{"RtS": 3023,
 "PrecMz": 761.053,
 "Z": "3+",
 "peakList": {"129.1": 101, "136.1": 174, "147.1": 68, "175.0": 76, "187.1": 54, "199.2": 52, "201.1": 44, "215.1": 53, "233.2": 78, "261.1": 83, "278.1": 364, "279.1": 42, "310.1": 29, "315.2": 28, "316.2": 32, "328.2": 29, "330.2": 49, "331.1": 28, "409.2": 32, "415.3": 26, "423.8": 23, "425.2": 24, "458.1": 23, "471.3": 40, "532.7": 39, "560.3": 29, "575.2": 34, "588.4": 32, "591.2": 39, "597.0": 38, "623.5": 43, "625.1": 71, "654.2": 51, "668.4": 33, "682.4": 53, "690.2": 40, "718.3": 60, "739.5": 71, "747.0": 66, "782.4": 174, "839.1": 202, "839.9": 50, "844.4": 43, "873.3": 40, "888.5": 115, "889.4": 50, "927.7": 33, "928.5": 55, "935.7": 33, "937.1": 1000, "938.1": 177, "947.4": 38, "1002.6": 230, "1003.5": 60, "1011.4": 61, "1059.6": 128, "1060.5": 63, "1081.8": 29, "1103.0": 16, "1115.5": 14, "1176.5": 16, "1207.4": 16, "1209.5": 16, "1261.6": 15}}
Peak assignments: y_1 +R 175.0, y_3 +HL 425.2, y_11++ 682.4, y_12++ +E 747.0, y_13++ +A 782.4, y_14++ +I 839.1, y_15++ +V 888.5, y_16++ +P 937.1, y_17++ +M 1002.6, y_18++ +N 1059.6, b_2 +YN 278.1, b_3 +M 409.2, b_6 +PVI 718.3, b_2-NH3 261.1, imm(Y) 136.1
Call: YNMPVIAEAVEREQPEHLR
Est. probability: 0.99
Competing matches: none in contention
Modified residues: none
Chemical formula: C99H157N29O31S
Calculated monoisotopic mass: 2280.1321 Da
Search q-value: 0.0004

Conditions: Enzymatic digestion was performed using trypsin. MS/MS on Orbitrap Fusion, fragmentation by HCD. MS2 resolution: low (0.5 m/z tolerance).